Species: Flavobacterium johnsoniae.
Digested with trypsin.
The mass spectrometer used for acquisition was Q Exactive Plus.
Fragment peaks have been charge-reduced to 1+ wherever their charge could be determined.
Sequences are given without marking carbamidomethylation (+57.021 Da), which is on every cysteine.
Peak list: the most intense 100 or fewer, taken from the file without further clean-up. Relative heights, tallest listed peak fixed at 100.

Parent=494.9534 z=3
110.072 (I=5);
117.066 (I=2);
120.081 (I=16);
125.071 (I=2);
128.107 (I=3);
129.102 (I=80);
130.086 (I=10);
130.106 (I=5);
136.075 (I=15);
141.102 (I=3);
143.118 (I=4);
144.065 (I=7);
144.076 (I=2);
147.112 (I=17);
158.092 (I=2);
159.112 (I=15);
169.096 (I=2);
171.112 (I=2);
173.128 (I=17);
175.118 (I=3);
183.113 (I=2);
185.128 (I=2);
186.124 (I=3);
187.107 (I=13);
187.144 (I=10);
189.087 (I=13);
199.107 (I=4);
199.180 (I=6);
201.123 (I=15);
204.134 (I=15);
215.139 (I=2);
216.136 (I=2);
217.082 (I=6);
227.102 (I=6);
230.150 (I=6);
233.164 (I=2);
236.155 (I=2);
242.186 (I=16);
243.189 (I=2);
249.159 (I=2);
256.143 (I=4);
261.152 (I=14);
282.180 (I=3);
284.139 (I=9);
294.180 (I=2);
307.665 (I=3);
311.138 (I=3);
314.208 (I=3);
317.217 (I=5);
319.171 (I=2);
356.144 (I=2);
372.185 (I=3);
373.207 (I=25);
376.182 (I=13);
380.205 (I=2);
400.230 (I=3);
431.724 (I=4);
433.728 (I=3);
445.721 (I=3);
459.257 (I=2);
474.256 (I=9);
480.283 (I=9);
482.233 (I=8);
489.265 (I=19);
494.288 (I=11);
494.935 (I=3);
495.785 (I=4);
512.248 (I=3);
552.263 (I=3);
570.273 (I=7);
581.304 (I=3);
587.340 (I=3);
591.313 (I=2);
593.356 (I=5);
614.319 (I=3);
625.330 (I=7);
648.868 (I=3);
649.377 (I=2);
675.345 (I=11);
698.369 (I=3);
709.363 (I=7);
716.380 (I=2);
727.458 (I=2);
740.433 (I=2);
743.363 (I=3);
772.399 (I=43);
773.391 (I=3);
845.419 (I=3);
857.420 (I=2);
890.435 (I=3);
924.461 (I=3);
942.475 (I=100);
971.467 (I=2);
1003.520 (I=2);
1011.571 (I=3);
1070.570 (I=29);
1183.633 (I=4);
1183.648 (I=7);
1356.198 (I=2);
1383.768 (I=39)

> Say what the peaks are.
147.112	y1 +K
373.207	y3 +PE
474.256	y4 +T
587.340	y5 +I
716.380	y6 +E
845.419	y7 +E
942.475	y8 +P
1070.570	y9 +K
1183.648	y10 +L
648.868	y11++ +I
1383.768	y12 +S
187.107	b2 +VS
129.102	y1-H2O
130.086	y1-NH3
698.369	y6-H2O
924.461	y8-H2O
169.096	b2-H2O
282.180	b3-H2O
159.112	a2
314.208	int(SIL)
356.144	int(PEE)
570.273	int(PEEIT)
130.106	y1-H2O 13C

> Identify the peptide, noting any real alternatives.
VSILKPEEITPEK
How sure: very strong
Other possibilities: none in contention

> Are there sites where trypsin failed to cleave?
None were missed.

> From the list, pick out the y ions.
y1, y3, y4, y5, y6, y7, y8, y9, y10, y11 and y12.

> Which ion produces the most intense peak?
Peak at m/z 942.475, assigned y8: the last 8 residues (PEEITPEK), charge 1+.

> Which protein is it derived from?
GlcNAc-PI de-N-acetylase (SAMN05444388_11021, A0A1M5SIW9), residues 651 to 663 (not unique: other genes encoding it, 1).